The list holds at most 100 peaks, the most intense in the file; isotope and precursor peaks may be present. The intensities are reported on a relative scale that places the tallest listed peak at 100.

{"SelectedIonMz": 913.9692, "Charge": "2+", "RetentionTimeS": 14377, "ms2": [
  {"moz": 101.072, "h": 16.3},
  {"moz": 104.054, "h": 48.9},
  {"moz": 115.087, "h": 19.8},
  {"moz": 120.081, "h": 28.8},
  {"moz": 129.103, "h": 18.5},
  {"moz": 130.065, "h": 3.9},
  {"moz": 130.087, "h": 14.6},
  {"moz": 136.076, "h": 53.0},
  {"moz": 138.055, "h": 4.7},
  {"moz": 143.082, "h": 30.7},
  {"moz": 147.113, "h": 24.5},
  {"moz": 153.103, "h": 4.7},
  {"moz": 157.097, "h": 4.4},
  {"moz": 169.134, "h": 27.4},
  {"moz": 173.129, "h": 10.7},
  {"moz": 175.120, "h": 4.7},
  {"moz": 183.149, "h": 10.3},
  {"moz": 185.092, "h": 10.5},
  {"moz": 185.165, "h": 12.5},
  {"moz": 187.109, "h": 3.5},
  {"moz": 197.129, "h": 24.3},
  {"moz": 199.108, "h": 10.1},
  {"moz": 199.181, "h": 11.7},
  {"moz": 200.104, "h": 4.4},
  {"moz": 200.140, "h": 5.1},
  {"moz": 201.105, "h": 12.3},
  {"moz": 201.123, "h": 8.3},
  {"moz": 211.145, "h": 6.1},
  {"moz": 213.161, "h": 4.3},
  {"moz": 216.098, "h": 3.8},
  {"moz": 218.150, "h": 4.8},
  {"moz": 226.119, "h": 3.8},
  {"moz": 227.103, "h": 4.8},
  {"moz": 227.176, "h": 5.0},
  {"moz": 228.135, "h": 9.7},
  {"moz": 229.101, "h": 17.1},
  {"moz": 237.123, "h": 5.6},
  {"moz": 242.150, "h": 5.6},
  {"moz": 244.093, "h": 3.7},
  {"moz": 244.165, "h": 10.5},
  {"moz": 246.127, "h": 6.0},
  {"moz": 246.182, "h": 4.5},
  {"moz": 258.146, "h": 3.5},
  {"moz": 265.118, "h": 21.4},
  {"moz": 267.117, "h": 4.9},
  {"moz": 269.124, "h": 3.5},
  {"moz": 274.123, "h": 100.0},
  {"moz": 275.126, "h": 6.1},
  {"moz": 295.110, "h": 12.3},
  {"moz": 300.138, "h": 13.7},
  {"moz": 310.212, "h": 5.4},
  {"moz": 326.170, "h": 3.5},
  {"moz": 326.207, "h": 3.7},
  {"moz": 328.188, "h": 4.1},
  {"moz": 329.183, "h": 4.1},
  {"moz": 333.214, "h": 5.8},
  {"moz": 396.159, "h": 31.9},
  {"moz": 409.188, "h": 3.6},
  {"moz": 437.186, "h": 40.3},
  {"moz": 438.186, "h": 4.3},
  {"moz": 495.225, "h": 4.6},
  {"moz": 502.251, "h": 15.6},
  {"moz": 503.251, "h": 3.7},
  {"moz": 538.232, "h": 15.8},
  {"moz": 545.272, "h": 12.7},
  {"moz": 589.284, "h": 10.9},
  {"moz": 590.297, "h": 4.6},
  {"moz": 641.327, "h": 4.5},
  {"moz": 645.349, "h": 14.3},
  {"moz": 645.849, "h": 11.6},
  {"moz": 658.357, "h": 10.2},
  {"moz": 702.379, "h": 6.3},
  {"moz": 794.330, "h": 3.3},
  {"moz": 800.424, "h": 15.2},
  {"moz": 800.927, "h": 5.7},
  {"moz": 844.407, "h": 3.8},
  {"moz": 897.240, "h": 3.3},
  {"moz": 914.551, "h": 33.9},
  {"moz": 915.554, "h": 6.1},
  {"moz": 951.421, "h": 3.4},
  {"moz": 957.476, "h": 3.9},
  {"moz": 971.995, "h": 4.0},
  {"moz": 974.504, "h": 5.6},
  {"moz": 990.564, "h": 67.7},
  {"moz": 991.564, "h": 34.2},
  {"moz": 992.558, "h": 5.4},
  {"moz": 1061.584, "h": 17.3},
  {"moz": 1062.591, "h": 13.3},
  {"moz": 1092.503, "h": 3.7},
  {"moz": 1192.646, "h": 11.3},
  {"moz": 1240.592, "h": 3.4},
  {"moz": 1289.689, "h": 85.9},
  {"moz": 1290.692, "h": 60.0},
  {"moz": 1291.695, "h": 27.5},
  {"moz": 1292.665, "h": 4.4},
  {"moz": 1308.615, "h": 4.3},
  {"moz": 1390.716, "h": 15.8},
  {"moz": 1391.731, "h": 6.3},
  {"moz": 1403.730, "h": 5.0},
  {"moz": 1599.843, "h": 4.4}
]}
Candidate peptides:
- [Carbamyl]-VMYTPMAPGNYLISVK (very high)
Modified residues: carbamylation on the N-terminus
Molecular formula: C83H131N19O23S2
Precursor error: +7.2 ppm
Matched intensity: 66%
Cleavages seen: 9 of 15
Protein: Filamin-B (FLNB, O75369)
Location: 2440-2455
Fragment ions:
  104.054 imm. M
  115.087 a1
  129.103 y1-H2O
  130.087 y1-NH3
  136.076 imm. Y
  143.082 b1
  147.113 y1
  173.129 internal IS-CO
  187.109 internal SV
  199.108 internal TP
  199.181 internal LI-CO
  201.105 internal PM-CO
  201.123 internal IS
  226.119 internal APG
  227.176 internal LI
  229.101 internal PM
  237.123 internal YT-CO
  246.127 a2
  246.182 y2
  265.118 internal YT
  267.117 internal MY-CO
  269.124 internal PGN
  274.123 b2
  275.126 b2 13C
  295.110 internal MY
  300.138 internal PMA
  333.214 y3
  396.159 internal MYT
  409.188 a3
  437.186 b3
  438.186 b3 13C
  538.232 b4
  545.272 internal PGNYL
  645.349 y12 2+
  645.849 y12 2+ 13C
  658.357 internal PGNYLI
  990.564 y9
  991.564 y9 13C
  1192.646 y11
  1289.689 y12
  1290.692 y12 13C
  1291.695 y12 13C2

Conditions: Organism of origin: Homo sapiens. Experimental condition: material: cell line; strain: IGROV1CP. The proteins were cleaved with trypsin. Fragmentation mode: HCD.